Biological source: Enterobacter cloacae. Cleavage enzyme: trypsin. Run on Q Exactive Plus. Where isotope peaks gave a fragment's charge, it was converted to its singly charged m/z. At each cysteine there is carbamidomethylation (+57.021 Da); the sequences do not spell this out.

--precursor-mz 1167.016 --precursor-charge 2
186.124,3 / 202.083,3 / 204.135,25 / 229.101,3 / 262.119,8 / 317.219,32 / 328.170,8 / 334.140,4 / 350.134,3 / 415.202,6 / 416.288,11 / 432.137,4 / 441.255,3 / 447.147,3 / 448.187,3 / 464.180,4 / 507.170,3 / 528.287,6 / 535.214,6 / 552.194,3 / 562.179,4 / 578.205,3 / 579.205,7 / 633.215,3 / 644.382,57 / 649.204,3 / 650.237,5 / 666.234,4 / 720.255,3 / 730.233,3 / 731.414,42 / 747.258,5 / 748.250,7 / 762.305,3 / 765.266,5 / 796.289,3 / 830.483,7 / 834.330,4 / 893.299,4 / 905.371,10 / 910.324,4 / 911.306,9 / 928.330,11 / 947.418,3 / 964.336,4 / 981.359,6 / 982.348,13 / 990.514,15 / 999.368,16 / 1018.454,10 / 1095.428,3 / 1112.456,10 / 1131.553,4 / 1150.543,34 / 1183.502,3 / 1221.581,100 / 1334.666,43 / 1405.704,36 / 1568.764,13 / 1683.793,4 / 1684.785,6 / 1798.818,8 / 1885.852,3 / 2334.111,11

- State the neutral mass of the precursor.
  2332.017 Da = 2 × (m/z − 1.00728).

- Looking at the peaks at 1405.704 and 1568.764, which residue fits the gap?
  The step is 163.060; tyrosine (Y) has residue mass 163.063 and matches it.

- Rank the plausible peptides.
  ADFNSDDYAIACCVSPMVIGK
P(correct): 99%
Other possibilities: n/a

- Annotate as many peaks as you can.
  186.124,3 y2-H2O / 202.083,3 internal NS / 204.135,25 y2 / 229.101,3 internal PM / 262.119,8 internal FN / 317.219,32 y3 / 328.170,8 internal PMV / 334.140,4 b3 / 350.134,3 internal DYA / 415.202,6 internal VSPM / 416.288,11 y4 / 432.137,4 internal NSDD / 441.255,3 internal PMVI / 447.147,3 unassigned / 448.187,3 b4 / 464.180,4 internal DFNS / 507.170,3 internal CCVS / 528.287,6 unassigned / 535.214,6 b5 / 552.194,3 unassigned / 562.179,4 unassigned / 578.205,3 unassigned / 579.205,7 unassigned / 633.215,3 b6-NH3 / 644.382,57 y6 / 649.204,3 unassigned / 650.237,5 b6 / 666.234,4 unassigned / 720.255,3 unassigned / 730.233,3 unassigned / 731.414,42 y7 / 747.258,5 b7-H2O / 748.250,7 b7-NH3 / 762.305,3 unassigned / 765.266,5 b7 / 796.289,3 unassigned / 830.483,7 y8 / 834.330,4 unassigned / 893.299,4 unassigned / 905.371,10 unassigned / 910.324,4 b8-H2O / 911.306,9 b8-NH3 / 928.330,11 b8 / 947.418,3 unassigned / 964.336,4 unassigned / 981.359,6 b9-H2O / 982.348,13 b9-NH3 / 990.514,15 y9 / 999.368,16 b9 / 1018.454,10 unassigned / 1095.428,3 b10-NH3 / 1112.456,10 b10 / 1131.553,4 unassigned / 1150.543,34 y10 / 1183.502,3 b11 / 1221.581,100 y11 / 1334.666,43 y12 / 1405.704,36 y13 / 1568.764,13 y14 / 1683.793,4 y15 / 1684.785,6 y15 13C / 1798.818,8 y16 / 1885.852,3 y17 / 2334.111,11 unassigned